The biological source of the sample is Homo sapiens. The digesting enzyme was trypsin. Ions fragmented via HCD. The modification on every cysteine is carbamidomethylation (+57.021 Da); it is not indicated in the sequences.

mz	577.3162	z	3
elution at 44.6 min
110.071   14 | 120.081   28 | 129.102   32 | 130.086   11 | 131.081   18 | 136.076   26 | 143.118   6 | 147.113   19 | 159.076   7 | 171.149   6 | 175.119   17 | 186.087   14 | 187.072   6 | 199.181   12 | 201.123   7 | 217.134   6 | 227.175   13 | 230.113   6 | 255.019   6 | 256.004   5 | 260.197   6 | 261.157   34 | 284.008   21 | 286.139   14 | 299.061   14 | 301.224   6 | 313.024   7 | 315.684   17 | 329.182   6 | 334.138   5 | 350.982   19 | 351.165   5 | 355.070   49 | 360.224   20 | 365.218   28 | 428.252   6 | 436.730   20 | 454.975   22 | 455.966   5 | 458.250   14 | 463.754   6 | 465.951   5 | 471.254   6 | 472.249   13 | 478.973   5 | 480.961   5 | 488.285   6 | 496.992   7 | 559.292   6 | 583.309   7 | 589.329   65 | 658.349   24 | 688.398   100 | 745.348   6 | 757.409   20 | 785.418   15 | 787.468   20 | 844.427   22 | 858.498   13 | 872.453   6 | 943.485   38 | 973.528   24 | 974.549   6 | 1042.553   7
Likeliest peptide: PFKGEVVDAVVTQVNK
P(correct): 90%
Other contenders: nothing close
Calculated monoisotopic mass: 1728.9410 Da
Precursor error: -8.2 ppm
Matched intensity: 56%
Bonds covered: 11 of 15
Neutral mass: 1728.927 Da
Residues whose order the peaks leave open: P1-E5
Fragment ions:
110.071   14 ? | 120.081   28 immonium F | 129.102   32 y1-H2O | 130.086   11 y1-NH3 | 131.081   18 y2++ | 136.076   26 ? | 143.118   6 ? | 147.113   19 y1 | 159.076   7 internal-GE-CO | 171.149   6 ? | 175.119   17 ? | 186.087   14 ? | 187.072   6 internal-GE | 199.181   12 ? | 201.123   7 internal-VT | 217.134   6 a2 | 227.175   13 ? | 230.113   6 internal-TQ | 255.019   6 ? | 256.004   5 ? | 260.197   6 ? | 261.157   34 y2 | 284.008   21 ? | 286.139   14 internal-GEV | 299.061   14 ? | 301.224   6 ? | 313.024   7 ? | 315.684   17 ? | 329.182   6 internal-VTQ | 334.138   5 ? | 350.982   19 ? | 351.165   5 ? | 355.070   49 ? | 360.224   20 y3 | 365.218   28 ? | 428.252   6 internal-VVTQ | 436.730   20 b8++ | 454.975   22 ? | 455.966   5 ? | 458.250   14 ? | 463.754   6 ? | 465.951   5 ? | 471.254   6 y4-NH3 | 472.249   13 b9++ | 478.973   5 ? | 480.961   5 ? | 488.285   6 y4 | 496.992   7 ? | 559.292   6 b5 | 583.309   7 ? | 589.329   65 y5 | 658.349   24 b6 | 688.398   100 y6 | 745.348   6 ? | 757.409   20 ? | 785.418   15 ? | 787.468   20 y7 | 844.427   22 ? | 858.498   13 y8 | 872.453   6 b8 | 943.485   38 b9 | 973.528   24 y9 | 974.549   6 ? | 1042.553   7 b10